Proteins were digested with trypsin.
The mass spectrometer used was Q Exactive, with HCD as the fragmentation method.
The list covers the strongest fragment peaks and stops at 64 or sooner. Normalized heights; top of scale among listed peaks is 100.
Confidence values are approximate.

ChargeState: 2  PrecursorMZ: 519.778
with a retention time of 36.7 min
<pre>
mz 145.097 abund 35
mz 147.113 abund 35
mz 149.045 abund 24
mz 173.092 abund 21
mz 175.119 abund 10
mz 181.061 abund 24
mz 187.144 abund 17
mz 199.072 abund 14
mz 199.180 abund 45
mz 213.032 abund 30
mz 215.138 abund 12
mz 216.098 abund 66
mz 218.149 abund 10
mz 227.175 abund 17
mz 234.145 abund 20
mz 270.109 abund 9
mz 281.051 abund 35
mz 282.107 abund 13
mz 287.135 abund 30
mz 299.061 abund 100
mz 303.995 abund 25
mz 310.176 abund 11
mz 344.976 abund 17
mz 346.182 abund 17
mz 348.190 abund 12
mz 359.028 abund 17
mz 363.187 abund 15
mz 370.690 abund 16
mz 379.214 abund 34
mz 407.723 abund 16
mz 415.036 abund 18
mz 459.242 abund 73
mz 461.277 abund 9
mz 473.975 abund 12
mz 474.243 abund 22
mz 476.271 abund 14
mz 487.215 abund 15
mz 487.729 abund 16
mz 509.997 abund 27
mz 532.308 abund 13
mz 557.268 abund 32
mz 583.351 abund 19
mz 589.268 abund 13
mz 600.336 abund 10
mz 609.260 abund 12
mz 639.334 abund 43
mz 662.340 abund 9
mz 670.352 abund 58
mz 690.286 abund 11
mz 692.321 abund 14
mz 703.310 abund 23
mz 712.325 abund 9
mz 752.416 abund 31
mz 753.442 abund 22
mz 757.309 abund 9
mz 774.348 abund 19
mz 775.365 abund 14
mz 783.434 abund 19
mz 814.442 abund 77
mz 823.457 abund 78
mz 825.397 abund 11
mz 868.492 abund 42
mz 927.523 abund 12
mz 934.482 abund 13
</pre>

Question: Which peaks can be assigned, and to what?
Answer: 147.113 is y1, 234.145 is y2, 363.187 is y3, 476.271 is y4, 639.334 is y5, 752.416 is y6, 823.457 is y7, 216.098 is b2, 287.135 is b3, 459.242 is y4-17, 934.482 is y8-17, 199.072 is b2-17, 270.109 is b3-17, 348.190 is int. AIY, 461.277 is int. AIYL

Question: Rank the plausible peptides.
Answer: SQAIYLESK - almost certain

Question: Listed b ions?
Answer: b2 and b3.

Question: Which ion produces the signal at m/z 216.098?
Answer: mz=216.098; ion=b2; description=the first 2 residues (SQ), charge 1+